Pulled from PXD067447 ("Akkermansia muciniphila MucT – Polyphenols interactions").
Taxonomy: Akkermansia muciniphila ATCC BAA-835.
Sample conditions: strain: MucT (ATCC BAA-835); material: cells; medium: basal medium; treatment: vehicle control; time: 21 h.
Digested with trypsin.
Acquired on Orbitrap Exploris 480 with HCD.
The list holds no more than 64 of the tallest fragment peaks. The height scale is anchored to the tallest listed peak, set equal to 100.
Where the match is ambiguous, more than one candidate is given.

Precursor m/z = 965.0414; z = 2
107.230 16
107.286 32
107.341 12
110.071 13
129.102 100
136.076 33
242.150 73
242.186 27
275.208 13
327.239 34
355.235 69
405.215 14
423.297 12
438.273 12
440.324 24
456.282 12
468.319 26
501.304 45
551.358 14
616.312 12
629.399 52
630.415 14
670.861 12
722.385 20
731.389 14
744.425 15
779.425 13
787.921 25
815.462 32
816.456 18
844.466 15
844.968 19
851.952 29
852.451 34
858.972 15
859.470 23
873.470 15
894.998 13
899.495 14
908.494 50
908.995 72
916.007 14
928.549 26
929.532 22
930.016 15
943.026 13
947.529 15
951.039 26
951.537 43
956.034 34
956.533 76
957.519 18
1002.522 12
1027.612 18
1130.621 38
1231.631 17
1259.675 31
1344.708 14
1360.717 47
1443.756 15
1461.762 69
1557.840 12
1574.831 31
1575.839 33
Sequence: AGLLLTTECVIADKPEKK
Posterior probability: 99%
Formula: C85H149N21O27S; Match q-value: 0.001; Protein match: Chaperonin GroEL (groEL, B2UKV8); Residues: 510-527; Protein's organism: Akkermansia muciniphila; Precursor neutral mass: 1928.068 Da; Residues the ladder does not order: G2-L3, P15-E16
Assignments: [(129.102, "y_1-H2O+"), (242.150, "b_3+"), (275.208, "y_2+"), (327.239, "a_4+"), (355.235, "b_4+"), (440.324, "a_5+"), (468.319, "b_5+"), (501.304, "y_4+"), (551.358, "b_6-H2O+"), (629.399, "y_5+"), (722.385, "y_13-H2O++"), (731.389, "y_13++"), (744.425, "y_6+"), (787.921, "y_14++"), (815.462, "y_7+"), (844.466, "y_15++"), (844.968, "y_15++ isotope"), (928.549, "y_8+"), (929.532, "y_17++"), (956.034, "parent-H2O++"), (956.533, "parent-NH3++"), (1027.612, "y_9+"), (1130.621, "y_10+"), (1259.675, "y_11+"), (1360.717, "y_12+"), (1443.756, "y_13-H2O+"), (1461.762, "y_13+"), (1574.831, "y_14+"), (1575.839, "y_14+ isotope")]